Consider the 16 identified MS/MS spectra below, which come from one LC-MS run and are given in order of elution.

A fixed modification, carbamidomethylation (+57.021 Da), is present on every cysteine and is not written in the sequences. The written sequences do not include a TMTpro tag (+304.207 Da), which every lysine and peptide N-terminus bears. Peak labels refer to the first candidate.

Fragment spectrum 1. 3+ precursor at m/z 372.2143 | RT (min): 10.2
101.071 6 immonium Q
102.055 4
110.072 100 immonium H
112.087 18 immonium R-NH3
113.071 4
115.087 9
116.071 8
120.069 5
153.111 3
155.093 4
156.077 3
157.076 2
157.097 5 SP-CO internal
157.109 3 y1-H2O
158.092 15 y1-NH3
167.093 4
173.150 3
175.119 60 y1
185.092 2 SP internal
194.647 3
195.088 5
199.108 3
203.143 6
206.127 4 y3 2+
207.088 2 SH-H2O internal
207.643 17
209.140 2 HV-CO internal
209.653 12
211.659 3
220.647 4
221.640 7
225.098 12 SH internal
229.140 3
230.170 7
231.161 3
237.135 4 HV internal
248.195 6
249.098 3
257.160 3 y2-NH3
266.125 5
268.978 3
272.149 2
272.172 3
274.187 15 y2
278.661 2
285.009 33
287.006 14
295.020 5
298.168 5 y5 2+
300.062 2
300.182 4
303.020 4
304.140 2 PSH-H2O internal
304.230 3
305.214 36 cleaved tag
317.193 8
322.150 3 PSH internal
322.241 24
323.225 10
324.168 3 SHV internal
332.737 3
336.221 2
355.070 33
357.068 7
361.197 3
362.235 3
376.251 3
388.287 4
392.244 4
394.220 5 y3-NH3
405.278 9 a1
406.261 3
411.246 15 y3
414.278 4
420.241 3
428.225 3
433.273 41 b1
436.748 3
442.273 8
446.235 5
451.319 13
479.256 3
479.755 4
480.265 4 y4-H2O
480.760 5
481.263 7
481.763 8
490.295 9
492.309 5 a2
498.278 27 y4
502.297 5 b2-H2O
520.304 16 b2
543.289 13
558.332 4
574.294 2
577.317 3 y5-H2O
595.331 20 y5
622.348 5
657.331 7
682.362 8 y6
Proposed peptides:
- QSPSHVR: 0.99
Bond coverage: 6 of 6 | Protein match: Hornerin (HRNR, Q86YZ3) | Position in protein: 305-311 | Neutral mass: 1113.621 Da

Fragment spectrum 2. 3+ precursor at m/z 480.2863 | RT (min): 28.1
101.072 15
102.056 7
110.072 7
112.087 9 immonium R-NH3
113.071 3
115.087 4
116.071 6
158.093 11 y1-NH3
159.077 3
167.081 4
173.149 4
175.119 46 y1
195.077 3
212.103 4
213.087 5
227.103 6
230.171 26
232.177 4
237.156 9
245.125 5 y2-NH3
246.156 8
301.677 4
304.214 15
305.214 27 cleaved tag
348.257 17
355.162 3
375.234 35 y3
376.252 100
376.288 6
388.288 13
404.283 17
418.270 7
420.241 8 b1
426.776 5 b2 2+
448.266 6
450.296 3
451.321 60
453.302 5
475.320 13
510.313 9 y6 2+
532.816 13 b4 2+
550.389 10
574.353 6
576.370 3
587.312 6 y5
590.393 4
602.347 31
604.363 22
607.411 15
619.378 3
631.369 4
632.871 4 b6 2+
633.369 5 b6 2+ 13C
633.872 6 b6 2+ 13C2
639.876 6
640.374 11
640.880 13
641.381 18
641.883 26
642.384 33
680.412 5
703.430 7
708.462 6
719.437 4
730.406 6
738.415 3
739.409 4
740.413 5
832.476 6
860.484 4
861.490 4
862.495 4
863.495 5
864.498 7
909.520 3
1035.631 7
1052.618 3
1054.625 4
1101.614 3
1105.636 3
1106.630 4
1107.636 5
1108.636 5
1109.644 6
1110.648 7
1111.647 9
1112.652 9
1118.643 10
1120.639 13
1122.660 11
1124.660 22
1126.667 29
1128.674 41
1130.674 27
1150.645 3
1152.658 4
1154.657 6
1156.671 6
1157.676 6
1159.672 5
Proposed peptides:
- DKPDLSR: 0.85
Bond coverage: 4 of 6 | Neutral mass: 1437.837 Da
Probably mixed in: APEQTGVK, 3+, precursor 479.96. Ions: y1 = 451.321 | y2 = 550.389 | b3 = 602.347 | y3 = 607.411 | y4 = 708.462 | b4 = 730.406

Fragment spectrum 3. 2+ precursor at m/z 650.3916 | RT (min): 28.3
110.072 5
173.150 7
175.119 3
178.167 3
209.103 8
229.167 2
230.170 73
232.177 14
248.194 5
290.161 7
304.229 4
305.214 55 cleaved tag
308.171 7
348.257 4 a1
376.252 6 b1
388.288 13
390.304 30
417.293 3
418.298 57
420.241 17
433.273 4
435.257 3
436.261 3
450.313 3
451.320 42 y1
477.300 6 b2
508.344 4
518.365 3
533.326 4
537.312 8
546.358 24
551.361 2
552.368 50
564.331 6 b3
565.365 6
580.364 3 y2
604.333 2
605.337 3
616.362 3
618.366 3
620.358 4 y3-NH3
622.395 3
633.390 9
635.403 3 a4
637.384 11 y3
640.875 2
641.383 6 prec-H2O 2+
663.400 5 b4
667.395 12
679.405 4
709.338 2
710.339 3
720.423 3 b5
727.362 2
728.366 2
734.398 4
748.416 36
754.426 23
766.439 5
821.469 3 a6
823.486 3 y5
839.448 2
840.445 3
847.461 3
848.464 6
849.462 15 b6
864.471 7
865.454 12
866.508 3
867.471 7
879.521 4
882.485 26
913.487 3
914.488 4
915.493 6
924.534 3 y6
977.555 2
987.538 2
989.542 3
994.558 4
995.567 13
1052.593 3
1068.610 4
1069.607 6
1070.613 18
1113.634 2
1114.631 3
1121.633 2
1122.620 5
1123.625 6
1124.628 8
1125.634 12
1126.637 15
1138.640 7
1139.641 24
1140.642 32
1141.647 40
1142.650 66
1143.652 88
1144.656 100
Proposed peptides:
- ATSVGEK: 0.90
Bond coverage: 6 of 6 | Neutral mass: 1298.769 Da

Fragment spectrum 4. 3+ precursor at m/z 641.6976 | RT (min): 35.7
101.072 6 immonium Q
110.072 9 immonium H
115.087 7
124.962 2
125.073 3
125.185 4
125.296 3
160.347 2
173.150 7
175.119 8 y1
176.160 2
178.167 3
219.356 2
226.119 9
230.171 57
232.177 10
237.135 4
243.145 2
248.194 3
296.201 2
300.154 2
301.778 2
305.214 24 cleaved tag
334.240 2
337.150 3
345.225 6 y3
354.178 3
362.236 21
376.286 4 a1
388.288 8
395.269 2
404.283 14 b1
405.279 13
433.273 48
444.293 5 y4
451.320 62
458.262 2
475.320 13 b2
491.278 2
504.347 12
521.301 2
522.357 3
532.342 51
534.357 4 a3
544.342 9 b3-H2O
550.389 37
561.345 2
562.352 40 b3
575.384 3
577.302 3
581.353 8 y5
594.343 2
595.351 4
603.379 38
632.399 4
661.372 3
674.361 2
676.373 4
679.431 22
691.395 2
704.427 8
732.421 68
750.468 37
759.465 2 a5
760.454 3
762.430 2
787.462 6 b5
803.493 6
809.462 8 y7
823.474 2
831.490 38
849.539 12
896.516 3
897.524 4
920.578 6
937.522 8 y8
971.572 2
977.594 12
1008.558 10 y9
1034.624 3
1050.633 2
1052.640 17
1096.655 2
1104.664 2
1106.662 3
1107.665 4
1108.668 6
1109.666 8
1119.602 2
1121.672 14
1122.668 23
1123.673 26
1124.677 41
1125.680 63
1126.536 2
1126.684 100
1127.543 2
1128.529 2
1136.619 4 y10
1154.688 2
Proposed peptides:
- VASPQQAQEVHVAVR: 0.90
Bond coverage: 11 of 14 | Protein match: Triosephosphate isomerase, chloroplastic (TIM, Q9SKP6) | Position in protein: 235-249 | Neutral mass: 1922.071 Da
Probably mixed in: GAVAEVK, 2+, precursor 641.41. Ions: b2 = 433.273 | y1 = 451.320 | b3 = 532.342 | y2 = 550.389 | b4 = 603.379 | y3 = 679.431 | b5 = 732.421 | y4 = 750.468 | b6 = 831.490 | y5 = 849.539 | y6 = 920.578

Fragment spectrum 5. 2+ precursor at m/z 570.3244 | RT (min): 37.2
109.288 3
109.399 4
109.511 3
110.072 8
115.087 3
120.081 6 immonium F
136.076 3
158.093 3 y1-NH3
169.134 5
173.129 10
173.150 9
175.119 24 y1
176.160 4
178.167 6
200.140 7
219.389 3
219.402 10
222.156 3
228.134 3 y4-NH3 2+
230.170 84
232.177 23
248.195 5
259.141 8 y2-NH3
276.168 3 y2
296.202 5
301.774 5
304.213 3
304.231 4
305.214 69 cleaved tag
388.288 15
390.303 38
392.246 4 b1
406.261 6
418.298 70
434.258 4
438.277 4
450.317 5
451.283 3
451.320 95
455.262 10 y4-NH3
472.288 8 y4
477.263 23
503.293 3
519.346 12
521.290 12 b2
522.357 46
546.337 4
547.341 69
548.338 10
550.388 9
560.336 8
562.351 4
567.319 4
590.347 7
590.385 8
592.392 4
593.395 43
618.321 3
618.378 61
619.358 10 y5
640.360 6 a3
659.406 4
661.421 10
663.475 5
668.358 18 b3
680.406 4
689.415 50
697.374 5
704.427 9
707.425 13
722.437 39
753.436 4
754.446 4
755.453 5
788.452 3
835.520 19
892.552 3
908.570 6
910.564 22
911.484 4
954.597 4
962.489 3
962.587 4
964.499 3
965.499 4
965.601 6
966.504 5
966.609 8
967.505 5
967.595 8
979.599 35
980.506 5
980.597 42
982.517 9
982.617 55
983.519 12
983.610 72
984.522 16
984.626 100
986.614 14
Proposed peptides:
- SEFPVTR: 0.90
Bond coverage: 5 of 6 | Protein match: Glycine-rich protein (At1g66820, Q9C9N4) | Position in protein: 19-25 | Neutral mass: 1138.634 Da

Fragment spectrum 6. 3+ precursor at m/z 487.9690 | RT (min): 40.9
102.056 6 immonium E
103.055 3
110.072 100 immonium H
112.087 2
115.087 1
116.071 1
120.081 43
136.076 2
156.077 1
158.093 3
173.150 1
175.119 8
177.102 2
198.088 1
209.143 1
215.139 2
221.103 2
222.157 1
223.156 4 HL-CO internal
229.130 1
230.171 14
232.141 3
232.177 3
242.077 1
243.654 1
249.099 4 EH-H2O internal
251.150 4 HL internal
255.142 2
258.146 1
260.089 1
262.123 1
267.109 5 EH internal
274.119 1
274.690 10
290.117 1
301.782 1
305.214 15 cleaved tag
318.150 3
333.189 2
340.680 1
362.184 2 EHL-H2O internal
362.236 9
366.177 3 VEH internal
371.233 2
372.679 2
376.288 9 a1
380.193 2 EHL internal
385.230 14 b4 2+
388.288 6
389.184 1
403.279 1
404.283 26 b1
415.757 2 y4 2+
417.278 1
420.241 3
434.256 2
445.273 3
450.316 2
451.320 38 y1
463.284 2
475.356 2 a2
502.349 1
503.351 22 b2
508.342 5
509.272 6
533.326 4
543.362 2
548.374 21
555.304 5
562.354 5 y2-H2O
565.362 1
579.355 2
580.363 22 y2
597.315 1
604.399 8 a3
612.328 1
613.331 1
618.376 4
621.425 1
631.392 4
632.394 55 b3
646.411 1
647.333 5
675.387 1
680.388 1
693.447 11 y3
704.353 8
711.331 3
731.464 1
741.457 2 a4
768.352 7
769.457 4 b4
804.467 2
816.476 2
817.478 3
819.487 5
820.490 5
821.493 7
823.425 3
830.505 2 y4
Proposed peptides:
- VVEHLEK: 0.99
Bond coverage: 6 of 6 | Neutral mass: 1460.885 Da

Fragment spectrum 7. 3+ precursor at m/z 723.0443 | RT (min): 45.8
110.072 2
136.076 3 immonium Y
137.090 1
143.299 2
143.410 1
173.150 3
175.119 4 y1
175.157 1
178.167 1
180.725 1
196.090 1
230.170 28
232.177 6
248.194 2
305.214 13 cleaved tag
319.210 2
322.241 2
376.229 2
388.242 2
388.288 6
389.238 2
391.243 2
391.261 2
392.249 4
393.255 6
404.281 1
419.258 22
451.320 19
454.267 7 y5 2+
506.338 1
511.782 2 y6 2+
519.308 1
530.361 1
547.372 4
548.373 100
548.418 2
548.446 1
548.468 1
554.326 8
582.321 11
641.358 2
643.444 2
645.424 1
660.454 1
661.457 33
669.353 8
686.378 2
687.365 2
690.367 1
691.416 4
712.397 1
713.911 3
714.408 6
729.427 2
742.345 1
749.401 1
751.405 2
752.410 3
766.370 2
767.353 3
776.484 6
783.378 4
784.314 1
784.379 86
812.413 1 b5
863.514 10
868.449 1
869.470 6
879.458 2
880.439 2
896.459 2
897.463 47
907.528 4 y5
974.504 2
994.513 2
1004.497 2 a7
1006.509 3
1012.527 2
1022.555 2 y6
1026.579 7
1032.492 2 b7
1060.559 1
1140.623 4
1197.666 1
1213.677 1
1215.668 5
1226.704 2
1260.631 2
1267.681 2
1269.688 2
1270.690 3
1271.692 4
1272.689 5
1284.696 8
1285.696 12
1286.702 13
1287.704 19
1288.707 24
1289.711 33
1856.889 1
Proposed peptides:
- GFSSEGYIDGKNER: 0.90
Bond coverage: 5 of 13 | Neutral mass: 2166.111 Da
Probably mixed in: NYSDLPK, 2+, precursor 722.92. Ions: y1 = 451.320 | y2 = 548.373 | b2 = 582.321 | y3 = 661.457 | b3 = 669.353 | y4 = 776.484 | b4 = 784.379 | y5 = 863.514 | b5 = 897.463 | b6 = 994.513 | y6 = 1026.579

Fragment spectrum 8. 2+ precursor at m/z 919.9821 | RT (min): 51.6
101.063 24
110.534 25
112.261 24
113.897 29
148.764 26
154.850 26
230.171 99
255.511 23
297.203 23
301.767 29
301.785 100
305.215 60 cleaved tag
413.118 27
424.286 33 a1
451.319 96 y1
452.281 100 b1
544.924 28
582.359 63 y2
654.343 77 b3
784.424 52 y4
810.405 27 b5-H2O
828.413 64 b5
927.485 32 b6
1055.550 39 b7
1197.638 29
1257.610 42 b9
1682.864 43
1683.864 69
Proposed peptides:
- FSDSSVQSDMK: 0.90
Bond coverage: 7 of 10 | Neutral mass: 1837.950 Da

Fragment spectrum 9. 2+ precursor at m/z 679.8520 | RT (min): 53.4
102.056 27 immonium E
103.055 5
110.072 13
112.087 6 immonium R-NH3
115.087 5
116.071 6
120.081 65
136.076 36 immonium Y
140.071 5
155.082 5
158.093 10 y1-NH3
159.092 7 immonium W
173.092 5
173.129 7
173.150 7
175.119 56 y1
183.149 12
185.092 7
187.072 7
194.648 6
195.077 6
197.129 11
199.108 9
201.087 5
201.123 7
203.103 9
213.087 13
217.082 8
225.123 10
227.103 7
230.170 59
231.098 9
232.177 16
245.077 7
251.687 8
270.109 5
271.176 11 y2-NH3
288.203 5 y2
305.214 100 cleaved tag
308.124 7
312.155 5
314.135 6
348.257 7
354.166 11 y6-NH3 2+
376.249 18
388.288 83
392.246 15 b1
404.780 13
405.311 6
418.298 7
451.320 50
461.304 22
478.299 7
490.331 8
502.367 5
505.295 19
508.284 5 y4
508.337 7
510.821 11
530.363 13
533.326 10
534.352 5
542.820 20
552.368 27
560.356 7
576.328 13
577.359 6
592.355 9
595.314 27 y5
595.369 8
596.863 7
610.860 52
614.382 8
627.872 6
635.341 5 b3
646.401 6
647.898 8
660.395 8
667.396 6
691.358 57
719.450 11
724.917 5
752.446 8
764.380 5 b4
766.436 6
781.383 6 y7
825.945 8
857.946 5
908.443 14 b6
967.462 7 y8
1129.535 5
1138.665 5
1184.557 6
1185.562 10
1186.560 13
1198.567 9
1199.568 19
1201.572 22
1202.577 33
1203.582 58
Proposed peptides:
- SWGESGYLR: 0.90
Bond coverage: 8 of 8 | Neutral mass: 1357.689 Da

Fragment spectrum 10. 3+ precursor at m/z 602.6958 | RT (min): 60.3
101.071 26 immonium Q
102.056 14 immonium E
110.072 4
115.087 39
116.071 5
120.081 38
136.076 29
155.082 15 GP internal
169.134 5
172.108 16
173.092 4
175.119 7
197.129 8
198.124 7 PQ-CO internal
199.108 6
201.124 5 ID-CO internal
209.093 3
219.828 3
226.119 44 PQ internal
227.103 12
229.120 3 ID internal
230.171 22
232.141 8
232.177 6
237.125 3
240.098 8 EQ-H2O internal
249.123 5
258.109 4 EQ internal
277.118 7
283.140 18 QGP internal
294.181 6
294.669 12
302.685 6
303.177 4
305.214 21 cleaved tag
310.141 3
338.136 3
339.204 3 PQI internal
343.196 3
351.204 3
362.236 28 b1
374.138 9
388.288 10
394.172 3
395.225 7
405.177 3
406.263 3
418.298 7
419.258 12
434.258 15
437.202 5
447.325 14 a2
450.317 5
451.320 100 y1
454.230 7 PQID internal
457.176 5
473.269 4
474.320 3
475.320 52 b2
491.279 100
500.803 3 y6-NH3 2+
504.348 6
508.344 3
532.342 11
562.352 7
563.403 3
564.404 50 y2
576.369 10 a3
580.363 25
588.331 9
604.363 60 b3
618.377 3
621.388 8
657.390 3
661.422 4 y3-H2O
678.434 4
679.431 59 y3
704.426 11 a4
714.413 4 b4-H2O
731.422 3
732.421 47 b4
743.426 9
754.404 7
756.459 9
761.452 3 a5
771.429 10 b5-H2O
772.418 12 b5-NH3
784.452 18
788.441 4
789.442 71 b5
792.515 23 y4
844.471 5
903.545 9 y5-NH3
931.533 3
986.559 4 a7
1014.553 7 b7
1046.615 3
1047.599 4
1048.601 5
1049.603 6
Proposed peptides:
- GIEQGPQIDLK: 0.90
Bond coverage: 9 of 10 | Neutral mass: 1805.066 Da
Probably mixed in: EGPPVFEQPEM[Oxidation]TYEK, 4+, precursor 602.06. Ions: b2 = 491.279 | y2 = 580.363 | b3 = 588.331 | y3 = 743.426 | b5 = 784.452 | y4 = 844.471

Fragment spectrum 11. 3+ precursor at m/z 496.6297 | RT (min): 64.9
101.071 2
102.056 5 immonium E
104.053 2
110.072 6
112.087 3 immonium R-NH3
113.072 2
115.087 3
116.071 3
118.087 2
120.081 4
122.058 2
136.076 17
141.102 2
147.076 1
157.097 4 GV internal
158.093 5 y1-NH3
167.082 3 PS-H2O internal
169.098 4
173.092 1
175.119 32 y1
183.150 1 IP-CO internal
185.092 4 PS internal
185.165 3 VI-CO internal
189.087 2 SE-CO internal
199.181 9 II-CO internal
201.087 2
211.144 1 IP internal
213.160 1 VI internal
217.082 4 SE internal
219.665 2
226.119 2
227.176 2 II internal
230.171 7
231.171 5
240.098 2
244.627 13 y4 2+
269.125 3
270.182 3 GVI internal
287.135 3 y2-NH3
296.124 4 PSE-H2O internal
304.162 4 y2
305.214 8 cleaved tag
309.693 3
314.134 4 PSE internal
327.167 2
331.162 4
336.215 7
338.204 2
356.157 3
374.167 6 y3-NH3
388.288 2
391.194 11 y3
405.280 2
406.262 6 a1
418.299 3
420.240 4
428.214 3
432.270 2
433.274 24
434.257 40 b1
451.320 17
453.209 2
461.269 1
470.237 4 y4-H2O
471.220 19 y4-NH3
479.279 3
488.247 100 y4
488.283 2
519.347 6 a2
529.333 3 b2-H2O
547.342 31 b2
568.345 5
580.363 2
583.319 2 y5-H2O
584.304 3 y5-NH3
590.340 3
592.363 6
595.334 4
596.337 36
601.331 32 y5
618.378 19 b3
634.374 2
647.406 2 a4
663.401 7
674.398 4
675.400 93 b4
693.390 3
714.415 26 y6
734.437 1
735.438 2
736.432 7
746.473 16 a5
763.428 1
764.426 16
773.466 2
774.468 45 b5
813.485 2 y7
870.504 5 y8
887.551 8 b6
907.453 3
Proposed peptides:
- EIAGVIIPSER: 0.99
Bond coverage: 10 of 10 | Protein match: Ribosomal RNA small subunit methyltransferase G (At2g45990, A0A178W200) | Position in protein: 172-182 | Neutral mass: 1486.867 Da

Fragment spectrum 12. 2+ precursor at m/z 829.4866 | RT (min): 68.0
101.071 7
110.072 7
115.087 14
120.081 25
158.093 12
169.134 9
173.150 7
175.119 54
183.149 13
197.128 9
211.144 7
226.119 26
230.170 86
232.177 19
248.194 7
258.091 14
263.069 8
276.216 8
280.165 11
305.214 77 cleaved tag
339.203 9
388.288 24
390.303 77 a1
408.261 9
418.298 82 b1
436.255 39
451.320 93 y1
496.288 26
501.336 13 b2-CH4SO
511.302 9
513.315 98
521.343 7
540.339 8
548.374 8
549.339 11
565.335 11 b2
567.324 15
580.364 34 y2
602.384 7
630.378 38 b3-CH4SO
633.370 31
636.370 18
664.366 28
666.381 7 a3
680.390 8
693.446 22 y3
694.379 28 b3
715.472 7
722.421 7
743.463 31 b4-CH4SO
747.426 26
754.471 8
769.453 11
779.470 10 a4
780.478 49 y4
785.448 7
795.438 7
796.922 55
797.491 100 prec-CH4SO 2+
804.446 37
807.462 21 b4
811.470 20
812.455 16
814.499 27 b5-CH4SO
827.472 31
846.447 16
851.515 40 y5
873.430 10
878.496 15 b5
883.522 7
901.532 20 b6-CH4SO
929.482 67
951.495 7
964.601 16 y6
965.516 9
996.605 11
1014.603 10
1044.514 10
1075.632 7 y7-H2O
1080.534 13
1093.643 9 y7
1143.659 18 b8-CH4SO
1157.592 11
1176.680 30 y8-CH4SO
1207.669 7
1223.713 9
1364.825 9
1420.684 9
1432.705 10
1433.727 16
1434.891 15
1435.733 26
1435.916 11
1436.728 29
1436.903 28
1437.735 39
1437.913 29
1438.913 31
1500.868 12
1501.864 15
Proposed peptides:
- IM[Oxidation]EIASLEK: 0.99
Bond coverage: 8 of 8 | Neutral mass: 1656.959 Da

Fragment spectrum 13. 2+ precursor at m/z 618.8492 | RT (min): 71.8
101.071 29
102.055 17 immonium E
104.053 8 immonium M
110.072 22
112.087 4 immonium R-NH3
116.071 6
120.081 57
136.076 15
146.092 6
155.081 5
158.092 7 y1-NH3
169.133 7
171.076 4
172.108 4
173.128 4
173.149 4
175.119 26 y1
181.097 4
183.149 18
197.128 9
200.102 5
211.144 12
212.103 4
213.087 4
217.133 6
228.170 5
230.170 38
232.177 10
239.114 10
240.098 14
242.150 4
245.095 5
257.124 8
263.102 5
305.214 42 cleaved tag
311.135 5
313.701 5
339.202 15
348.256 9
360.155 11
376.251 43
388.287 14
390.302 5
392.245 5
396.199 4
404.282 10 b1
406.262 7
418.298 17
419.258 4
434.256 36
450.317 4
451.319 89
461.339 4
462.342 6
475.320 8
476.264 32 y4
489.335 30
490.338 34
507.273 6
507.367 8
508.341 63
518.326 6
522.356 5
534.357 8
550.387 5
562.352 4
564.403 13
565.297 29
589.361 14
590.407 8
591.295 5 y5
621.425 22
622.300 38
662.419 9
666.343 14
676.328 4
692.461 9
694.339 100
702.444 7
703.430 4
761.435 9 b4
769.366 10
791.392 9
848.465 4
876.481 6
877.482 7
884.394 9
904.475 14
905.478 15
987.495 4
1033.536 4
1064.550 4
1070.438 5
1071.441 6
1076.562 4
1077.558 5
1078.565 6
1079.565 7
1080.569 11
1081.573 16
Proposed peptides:
- VLEDMGLR: 0.90
Bond coverage: 4 of 7 | Neutral mass: 1235.684 Da
Probably mixed in: EMEPLQQALGK, 3+, precursor 618.02. Ions: y1 = 451.319 | y2 = 508.341 | b2 = 565.297 | y3 = 621.425 | y4 = 692.461 | b3 = 694.339 | b4 = 791.392 | b5 = 904.475

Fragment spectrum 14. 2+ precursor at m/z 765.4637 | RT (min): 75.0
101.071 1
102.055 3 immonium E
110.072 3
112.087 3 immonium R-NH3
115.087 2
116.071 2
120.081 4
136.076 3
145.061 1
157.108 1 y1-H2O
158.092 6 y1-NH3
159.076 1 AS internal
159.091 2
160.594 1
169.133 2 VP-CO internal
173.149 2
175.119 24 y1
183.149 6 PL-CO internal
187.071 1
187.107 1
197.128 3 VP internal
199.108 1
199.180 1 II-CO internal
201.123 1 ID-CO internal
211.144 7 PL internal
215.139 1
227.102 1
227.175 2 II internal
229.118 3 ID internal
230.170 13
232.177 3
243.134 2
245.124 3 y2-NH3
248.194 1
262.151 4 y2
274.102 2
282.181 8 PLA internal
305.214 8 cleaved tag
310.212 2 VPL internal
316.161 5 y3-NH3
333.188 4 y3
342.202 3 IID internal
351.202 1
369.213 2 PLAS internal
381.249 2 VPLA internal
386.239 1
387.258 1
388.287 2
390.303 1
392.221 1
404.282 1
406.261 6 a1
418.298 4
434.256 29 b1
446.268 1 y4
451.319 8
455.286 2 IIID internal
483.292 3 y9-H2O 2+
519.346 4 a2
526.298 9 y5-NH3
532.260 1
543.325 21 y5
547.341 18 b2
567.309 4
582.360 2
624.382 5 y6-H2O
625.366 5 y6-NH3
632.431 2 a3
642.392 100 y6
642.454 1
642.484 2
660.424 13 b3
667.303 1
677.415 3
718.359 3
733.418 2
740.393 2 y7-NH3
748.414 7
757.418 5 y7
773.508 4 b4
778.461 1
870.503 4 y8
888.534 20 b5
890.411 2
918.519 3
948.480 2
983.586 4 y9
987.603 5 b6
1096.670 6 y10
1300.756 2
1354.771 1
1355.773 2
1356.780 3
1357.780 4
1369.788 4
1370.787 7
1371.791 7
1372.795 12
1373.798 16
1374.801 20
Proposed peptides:
- EIIIDVPLASR: 0.99
Bond coverage: 10 of 10 | Neutral mass: 1528.913 Da

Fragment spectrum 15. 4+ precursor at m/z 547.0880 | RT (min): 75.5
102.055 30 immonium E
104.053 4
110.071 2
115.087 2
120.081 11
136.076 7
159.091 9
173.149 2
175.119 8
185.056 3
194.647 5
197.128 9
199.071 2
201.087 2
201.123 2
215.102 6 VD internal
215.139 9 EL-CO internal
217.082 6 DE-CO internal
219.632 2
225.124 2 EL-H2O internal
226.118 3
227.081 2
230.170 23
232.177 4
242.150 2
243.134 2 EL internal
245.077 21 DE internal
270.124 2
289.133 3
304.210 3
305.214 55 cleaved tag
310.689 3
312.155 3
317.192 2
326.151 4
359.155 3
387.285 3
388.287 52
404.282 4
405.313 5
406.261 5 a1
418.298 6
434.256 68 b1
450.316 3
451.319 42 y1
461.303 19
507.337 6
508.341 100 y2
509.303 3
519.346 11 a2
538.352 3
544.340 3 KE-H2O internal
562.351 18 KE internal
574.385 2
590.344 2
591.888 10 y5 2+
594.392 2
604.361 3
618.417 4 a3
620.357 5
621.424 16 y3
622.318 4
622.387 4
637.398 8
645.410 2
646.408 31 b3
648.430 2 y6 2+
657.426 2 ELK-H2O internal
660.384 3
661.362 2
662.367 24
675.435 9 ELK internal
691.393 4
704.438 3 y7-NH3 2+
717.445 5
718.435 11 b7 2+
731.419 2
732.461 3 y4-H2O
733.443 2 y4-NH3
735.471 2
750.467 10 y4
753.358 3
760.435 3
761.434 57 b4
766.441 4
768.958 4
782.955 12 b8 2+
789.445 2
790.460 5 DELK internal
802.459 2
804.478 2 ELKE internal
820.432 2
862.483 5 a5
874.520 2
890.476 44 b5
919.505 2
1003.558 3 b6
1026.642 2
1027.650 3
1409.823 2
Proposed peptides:
- ELVDELKEIGK: 0.99
Bond coverage: 9 of 10 | Neutral mass: 2184.323 Da

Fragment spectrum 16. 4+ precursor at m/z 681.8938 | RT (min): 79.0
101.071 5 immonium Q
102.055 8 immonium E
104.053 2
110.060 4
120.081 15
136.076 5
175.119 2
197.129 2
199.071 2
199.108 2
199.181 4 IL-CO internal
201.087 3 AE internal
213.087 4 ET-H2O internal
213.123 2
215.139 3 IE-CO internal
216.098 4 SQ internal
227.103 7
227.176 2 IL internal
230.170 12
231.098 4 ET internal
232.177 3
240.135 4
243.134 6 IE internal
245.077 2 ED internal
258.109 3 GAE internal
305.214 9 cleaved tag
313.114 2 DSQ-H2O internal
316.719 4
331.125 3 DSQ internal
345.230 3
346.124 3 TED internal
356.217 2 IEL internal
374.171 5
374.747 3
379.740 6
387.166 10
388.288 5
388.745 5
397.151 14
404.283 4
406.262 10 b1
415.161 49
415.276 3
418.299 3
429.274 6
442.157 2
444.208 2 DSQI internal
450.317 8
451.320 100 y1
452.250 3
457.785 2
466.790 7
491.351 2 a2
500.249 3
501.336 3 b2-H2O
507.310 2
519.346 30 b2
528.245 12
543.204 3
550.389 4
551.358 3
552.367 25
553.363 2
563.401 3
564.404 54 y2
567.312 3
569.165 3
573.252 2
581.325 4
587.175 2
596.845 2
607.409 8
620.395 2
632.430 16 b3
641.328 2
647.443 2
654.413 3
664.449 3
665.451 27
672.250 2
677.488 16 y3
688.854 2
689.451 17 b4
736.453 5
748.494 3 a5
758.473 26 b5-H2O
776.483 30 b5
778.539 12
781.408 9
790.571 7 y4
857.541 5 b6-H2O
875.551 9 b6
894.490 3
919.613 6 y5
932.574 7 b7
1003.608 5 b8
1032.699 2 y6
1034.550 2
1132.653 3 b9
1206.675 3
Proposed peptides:
- TILGSVGAETEDSQIELLLK: 0.99
Bond coverage: 15 of 19 | Neutral mass: 2723.546 Da

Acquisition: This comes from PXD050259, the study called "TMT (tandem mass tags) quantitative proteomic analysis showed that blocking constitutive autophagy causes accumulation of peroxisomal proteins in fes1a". The sample material stems from Arabidopsis thaliana. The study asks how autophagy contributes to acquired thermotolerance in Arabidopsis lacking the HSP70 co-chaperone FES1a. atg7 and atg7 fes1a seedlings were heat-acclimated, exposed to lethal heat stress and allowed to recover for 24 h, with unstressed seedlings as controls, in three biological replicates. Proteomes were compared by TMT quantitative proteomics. The proteins had been digested by trypsin. How were the spectra acquired? On Q Exactive HF, using HCD.